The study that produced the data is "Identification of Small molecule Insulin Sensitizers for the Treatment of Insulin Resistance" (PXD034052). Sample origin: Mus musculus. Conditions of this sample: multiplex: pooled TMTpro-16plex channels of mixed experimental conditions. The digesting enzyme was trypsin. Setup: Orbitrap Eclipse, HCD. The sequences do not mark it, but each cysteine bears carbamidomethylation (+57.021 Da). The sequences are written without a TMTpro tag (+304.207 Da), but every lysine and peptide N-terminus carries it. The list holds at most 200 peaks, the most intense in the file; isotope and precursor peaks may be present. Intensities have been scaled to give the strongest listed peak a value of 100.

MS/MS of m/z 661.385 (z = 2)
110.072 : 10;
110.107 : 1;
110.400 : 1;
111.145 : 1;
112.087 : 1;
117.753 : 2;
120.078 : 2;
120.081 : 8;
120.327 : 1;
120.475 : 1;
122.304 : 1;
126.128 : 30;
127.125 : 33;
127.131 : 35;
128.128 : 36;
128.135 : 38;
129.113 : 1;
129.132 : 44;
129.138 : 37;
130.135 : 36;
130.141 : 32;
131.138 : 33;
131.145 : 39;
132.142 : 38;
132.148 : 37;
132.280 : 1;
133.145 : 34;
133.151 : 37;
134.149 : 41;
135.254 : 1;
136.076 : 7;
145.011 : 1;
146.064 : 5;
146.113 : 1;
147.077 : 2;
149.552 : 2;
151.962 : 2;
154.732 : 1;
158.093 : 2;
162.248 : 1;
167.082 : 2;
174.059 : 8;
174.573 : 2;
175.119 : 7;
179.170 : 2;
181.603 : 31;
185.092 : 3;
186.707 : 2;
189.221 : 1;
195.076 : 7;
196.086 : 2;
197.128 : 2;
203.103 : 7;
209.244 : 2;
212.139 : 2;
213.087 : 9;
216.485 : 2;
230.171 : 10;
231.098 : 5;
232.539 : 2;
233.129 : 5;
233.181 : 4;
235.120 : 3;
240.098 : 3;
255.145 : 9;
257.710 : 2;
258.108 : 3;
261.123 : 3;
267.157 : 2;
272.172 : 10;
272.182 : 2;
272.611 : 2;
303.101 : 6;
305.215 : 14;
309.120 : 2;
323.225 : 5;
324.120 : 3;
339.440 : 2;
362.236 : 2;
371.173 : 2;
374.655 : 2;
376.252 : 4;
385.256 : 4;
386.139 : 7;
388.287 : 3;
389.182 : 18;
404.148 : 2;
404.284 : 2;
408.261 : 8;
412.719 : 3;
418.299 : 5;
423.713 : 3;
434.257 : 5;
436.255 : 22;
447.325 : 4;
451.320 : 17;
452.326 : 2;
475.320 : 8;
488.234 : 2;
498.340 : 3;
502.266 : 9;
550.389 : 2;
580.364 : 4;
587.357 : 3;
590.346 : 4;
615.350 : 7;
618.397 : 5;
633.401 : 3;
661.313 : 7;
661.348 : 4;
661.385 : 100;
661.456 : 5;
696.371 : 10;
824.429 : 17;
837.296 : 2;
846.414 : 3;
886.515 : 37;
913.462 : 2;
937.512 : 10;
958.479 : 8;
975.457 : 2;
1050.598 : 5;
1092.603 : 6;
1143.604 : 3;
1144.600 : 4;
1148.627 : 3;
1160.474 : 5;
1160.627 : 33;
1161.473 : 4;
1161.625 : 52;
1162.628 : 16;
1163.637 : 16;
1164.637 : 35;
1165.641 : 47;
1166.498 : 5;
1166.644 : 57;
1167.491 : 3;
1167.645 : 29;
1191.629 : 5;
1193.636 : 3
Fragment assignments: 175.119 [y1+], 272.172 [y2+], 385.256 [y3+], 498.340 [y4+], 886.515 [y7+], 436.255 [b1+], 696.371 [b3+], 824.429 [b4+], 937.512 [b5+], 1050.598 [b6+], 158.093 [y1-NH3+], 255.145 [y2-NH3+], 408.261 [a1+], 661.385 [p++], 389.182 [internal PYQ], 502.266 [internal PYQI], 615.350 [internal PYQIL], 112.087 [imm(R-NH3)], 129.113 [imm(R)], 136.076 [imm(Y)], 305.215 [whole tag], 126.128 [reporter ion], 127.125 [reporter ion], 127.131 [reporter ion], 128.128 [reporter ion], 128.135 [reporter ion], 129.132 [reporter ion], 129.138 [reporter ion], 130.135 [reporter ion], 130.141 [reporter ion], 131.138 [reporter ion], 131.145 [reporter ion], 132.142 [reporter ion], 132.148 [reporter ion], 133.145 [reporter ion], 133.151 [reporter ion], 134.149 [reporter ion]
Best candidate: MPYQILPR
Confidence in the match: almost certain, 98%
Modified residues: only the fixed ones
Monoisotopic mass: 1320.7549 Da
Share of listed intensity explained: 58%
Neutral mass: 1320.755 Da
Order not shown by the fragments: P2-Y3